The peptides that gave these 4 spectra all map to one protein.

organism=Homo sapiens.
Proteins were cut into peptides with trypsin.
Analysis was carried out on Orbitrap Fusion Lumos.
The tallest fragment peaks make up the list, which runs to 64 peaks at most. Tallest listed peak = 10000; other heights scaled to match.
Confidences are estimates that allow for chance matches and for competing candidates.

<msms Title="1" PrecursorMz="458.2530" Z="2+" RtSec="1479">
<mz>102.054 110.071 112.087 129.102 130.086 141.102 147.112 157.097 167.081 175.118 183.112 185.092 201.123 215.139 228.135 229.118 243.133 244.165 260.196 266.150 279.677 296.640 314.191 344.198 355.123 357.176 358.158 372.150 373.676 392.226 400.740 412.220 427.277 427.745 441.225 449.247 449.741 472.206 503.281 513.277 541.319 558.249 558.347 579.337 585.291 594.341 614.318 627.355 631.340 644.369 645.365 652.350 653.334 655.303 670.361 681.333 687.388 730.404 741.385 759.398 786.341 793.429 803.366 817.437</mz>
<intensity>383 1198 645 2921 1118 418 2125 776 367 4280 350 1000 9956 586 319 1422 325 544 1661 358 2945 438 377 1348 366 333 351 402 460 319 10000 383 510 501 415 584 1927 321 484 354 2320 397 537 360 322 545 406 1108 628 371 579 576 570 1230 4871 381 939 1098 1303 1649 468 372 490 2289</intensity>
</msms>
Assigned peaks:
- y_1 +R, 175.118
- y_4 +NLR, 558.347
- y_4++, 279.677
- y_5 +E, 687.388
- y_5++, 344.198
- y_6++ +I, 400.740
- b_2 +DI, 229.118
- b_3 +E, 358.158
- b_4 +N, 472.206
- b_5 +L, 585.291
- b_6 +R, 741.385
- y_2-NH3, 314.191
- y_3-NH3, 427.277
- y_4-NH3, 541.319
- y_5-NH3, 670.361
- y_6-NH3++, 392.226
- a_2, 201.123
- precursor-H2O++, 449.247
- precursor-NH3++, 449.741
- internal IE-CO, 215.139
- internal NL, 228.135
- internal IE, 243.133
- internal IEN, 357.176
- internal ENLR, 513.277
- immonium E, 102.054
- immonium R-NH3, 112.087
Sequences that fit:
1) DIENLRR, probability 0.99

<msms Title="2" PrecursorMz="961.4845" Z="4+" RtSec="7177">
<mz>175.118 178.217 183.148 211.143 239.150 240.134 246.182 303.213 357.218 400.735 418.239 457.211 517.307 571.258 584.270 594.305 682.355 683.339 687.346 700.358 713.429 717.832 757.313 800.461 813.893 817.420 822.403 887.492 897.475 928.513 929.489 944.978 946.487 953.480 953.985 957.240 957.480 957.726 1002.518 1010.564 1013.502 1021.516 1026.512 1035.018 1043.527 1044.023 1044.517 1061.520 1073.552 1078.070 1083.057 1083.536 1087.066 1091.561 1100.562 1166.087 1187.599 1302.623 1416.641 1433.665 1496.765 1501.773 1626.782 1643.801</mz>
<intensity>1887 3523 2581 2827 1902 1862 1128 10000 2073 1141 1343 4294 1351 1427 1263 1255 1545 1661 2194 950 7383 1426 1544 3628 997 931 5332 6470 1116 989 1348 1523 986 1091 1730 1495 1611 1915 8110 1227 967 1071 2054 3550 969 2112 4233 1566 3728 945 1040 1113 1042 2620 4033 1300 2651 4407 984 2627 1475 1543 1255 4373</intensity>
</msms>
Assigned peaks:
- y_1 +R, 175.118
- y_2 +K, 303.213
- y_3 +D, 418.239
- y_4 +V, 517.307
- y_6 +PV, 713.429
- y_6++, 357.218
- y_7 +S, 800.461
- y_7++, 400.735
- y_8 +S, 887.492
- y_9 +D, 1002.518
- y_10 +A, 1073.552
- y_11 +N, 1187.599
- y_11++, 594.305
- y_12 +D, 1302.623
- y_13 +M, 1433.665
- y_15 +PL, 1643.801
- y_15++, 822.403
- b_6, 700.358
- b_8 +FV, 946.487
- b_9 +D, 1061.520
- b_18++, 1044.023
- b_19++ +I, 1100.562
- y_13-NH3, 1416.641
- y_15-NH3, 1626.782
- y_15-NH3++, 813.893
- b_2-H2O, 239.150
- b_2-NH3, 240.134
- b_5-NH3, 584.270
- b_6-H2O, 682.355
- b_6-NH3, 683.339
- b_13-NH3, 1496.765
- b_14-NH3++, 817.420
- b_17-H2O++, 953.480
- b_17-NH3++, 953.985
- b_18-H2O++, 1035.018
- b_19-H2O++, 1091.561
- internal PL-CO, 183.148
- internal PL, 211.143
- internal PLMD, 457.211
- b_18++ isotope, 1044.517
Sequences that fit:
1) QKTENVFVDEPLIHATTYIPLMDNADSSPVVDKR, probability 0.99

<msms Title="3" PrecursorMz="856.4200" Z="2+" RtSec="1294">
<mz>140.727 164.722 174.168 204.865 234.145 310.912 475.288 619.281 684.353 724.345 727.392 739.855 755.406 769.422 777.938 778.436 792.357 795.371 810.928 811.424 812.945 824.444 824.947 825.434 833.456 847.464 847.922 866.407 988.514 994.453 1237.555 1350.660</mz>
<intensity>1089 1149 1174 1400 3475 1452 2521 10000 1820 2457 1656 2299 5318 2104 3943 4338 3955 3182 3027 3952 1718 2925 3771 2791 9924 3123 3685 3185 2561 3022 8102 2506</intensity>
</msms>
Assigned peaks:
- y_2 +SK, 234.145
- y_4 +LQ, 475.288
- y_9, 988.514
- b_6, 724.345
- b_7 +A, 795.371
- b_8 +A, 866.407
- b_9 +Q, 994.453
- b_11 +QD, 1237.555
- b_11++, 619.281
- b_12 +L, 1350.660
- b_13++ +Q, 739.855
- precursor-NH3++, 847.922
Sequences that fit:
1) RTAEHEAAQQDLQSK, probability 0.99

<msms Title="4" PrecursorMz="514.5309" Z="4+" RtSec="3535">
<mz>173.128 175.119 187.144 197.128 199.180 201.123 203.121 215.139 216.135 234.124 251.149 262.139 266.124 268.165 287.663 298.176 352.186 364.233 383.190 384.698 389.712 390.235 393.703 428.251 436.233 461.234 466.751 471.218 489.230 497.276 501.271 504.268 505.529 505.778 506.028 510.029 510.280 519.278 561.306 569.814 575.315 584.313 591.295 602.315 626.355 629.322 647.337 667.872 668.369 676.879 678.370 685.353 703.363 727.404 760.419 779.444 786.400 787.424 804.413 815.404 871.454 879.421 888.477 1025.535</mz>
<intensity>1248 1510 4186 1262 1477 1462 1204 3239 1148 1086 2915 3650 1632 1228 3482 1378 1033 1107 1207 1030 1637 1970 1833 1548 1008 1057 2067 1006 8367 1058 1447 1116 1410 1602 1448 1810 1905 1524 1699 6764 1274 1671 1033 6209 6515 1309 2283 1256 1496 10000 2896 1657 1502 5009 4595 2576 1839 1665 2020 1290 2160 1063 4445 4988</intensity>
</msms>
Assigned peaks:
- y_2 +DK, 262.139
- y_3 +K, 390.235
- y_4 +E, 519.278
- y_5 +Q, 647.337
- y_6 +L, 760.419
- y_7 +Q, 888.477
- y_8 +H, 1025.535
- y_9++ +I, 569.814
- y_10++ +L, 626.355
- y_11++ +T, 676.879
- y_12++ +T, 727.404
- b_5, 489.230
- b_6 +L, 602.315
- b_7 +T, 703.363
- b_7++, 352.186
- b_8 +T, 804.413
- y_4-H2O, 501.271
- y_5-H2O, 629.322
- y_7-NH3, 871.454
- y_7-NH3++, 436.233
- y_8-H2O++, 504.268
- y_9-NH3++, 561.306
- y_11-H2O++, 667.872
- y_11-NH3++, 668.369
- b_5-H2O, 471.218
- b_7-H2O, 685.353
- b_8-H2O, 786.400
- b_8-H2O++, 393.703
- b_11-H2O++, 575.315
- a_5, 461.234
- precursor-H2O++++, 510.029
- precursor-NH3++++, 510.280
- internal LT-CO, 187.144
- internal LT-H2O, 197.128
- internal LT, 215.139
- internal SK, 216.135
- internal IH, 251.149
- internal HQ, 266.124
- internal LIH, 364.233
- internal KGEL, 428.251
Sequences that fit:
1) SSKGELTTLIHQLQEKDK, probability 0.99

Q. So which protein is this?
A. Kinectin (KTN1, Q86UP2).

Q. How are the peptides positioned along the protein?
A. QKTENVFVDEPLIHATTYIPLMDNADSSPVVDKR (216-249), SSKGELTTLIHQLQEKDK (322-339), RTAEHEAAQQDLQSK (507-521), DIENLRR (1198-1204).

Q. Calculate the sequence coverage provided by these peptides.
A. covered=74; length=1357 residues; coverage=5%